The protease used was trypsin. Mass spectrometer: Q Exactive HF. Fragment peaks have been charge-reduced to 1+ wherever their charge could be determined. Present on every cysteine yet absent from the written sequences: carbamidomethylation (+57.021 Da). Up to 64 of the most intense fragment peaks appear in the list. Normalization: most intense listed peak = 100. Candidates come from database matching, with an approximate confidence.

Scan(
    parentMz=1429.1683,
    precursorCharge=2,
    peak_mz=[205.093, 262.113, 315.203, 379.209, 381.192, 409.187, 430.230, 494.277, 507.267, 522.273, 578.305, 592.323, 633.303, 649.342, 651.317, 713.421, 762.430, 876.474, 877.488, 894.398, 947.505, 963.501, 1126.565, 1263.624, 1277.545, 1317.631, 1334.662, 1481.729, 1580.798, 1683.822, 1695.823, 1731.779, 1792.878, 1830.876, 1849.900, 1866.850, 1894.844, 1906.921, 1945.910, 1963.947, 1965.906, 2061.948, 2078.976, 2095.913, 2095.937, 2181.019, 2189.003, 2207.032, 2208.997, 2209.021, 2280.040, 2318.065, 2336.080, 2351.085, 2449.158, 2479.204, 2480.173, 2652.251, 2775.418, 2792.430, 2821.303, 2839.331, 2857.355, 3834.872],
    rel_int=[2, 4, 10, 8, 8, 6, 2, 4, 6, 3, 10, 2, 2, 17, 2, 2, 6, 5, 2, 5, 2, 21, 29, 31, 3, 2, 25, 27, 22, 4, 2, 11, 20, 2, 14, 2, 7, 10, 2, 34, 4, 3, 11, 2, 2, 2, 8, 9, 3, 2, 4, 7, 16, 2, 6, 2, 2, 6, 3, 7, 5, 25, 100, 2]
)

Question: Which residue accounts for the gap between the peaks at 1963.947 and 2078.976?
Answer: That is a gap of 115.029, so it matches aspartate (D) (residue mass 115.027).

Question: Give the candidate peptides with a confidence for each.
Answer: GFGFIEQDGGGPDVFAHYSNIAAQGFR
Chance of being right: 99%
Alternatives: nothing close

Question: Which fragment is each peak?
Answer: y3 at 379.21, y4 at 507.27, y5 at 578.31, y6 at 649.34, y7 at 762.43, y8 at 876.47, y9 at 963.50, y10 at 1126.57, y11 at 1263.62, y12 at 1334.66, y13 at 1481.73, y14 at 1580.80, y15 at 1695.82, y16 at 1792.88, y17 at 1849.90, y18 at 1906.92, y19 at 1963.95, y20 at 2078.98, y21 at 2207.03, y22 at 2336.08, y23 at 2449.16, b4 at 409.19, b5 at 522.27, b6 at 651.32, b8 at 894.40, b13 at 1277.55, b17 at 1731.78, b18 at 1894.84, b20 at 2095.91, b21 at 2209.00, b22 at 2280.04, b23 at 2351.09, y12-NH3 at 1317.63, y20-NH3 at 2061.95, y21-H2O at 2189.00, y22-H2O at 2318.07, b6-H2O at 633.30, a4 at 381.19, a5 at 494.28, a18 at 1866.85, a21 at 2181.02

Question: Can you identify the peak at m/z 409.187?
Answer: The signal at m/z 409.187 is annotated b4: the first 4 residues (GFGF), charge 1+.

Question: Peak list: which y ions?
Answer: y3, y4, y5, y6, y7, y8, y9, y10, y11, y12, y13, y14, y15, y16, y17, y18, y19, y20, y21, y22 and y23.

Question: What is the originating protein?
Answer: Cold shock protein ScoF (scoF5, A0ABY3ZGI9), residues 14 to 40 (shared; other genes: 1).